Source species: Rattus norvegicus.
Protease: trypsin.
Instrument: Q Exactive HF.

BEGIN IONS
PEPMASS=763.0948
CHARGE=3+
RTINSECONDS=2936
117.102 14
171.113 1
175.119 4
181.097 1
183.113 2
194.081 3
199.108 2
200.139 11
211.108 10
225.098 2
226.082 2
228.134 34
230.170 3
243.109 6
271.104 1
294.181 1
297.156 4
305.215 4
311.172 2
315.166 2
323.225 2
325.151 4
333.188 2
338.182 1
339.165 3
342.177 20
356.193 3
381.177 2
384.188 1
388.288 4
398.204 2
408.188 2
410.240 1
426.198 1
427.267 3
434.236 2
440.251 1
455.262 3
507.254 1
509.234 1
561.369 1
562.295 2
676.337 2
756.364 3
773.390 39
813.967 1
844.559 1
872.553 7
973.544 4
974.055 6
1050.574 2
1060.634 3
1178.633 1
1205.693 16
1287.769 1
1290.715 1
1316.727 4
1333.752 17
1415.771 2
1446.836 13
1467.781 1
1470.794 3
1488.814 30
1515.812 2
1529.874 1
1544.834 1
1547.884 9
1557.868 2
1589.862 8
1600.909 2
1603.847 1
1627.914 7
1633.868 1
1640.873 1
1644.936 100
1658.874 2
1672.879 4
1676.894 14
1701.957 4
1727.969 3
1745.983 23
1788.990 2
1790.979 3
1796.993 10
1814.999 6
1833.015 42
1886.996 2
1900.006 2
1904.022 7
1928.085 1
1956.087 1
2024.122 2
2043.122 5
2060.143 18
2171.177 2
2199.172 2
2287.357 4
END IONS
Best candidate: VQNLSTPTLQK[+304.2071]PNQTSAR
Est. probability: 99%
PTMs: a TMTpro tag on K11
Molecular formula: C91[13C]7H168N28[15N]2O32
Mass error: +0.4 ppm
Share of listed intensity explained: 72%
Backbone bonds with an ion: 15 of 17
Protein match: Aquaporin-4 (Aqp4, A0A0G2K336)
Measured neutral mass: 2286.263 Da
Peak identities:
- y12, 1644.936
- y14, 1833.015
- y7, 773.390
- b2, 228.134
- y13, 1745.983
- b3, 342.177
- y16, 2060.143
- y9, 1333.752
- y8, 1205.693
- y10, 1446.836
- a2, 200.139
- b2-17, 211.108
- y11, 1547.884
- PTLQK[+304.2071] internal, 872.553
- y12-17, 1627.914
- QN internal, 243.109
- y14-18, 1814.999
- y16-17, 2043.122
- NLS-18 internal, 297.156
- y9-17, 1316.727
- y1, 175.119
- y15^2+, 973.544
- b3-17, 325.151
- whole tag, 305.215
- b4, 455.262
- y13-18, 1727.969
- y7-17, 756.364
- a4, 427.267
- QNL internal, 356.193
- y4, 434.236
- y17-17, 2171.177
- y3, 333.188
- TP internal, 199.108
- b16-18, 2024.122
- y5, 562.295
- y6, 676.337
- NLS internal, 315.166
- y15-18, 1928.085
- PTLQ internal, 440.251
- QK[+304.2071] internal, 561.369
- TP-18 internal, 181.097
- y12-18^2+, 813.967
- y11-18, 1529.874
- TP-28 internal, 171.113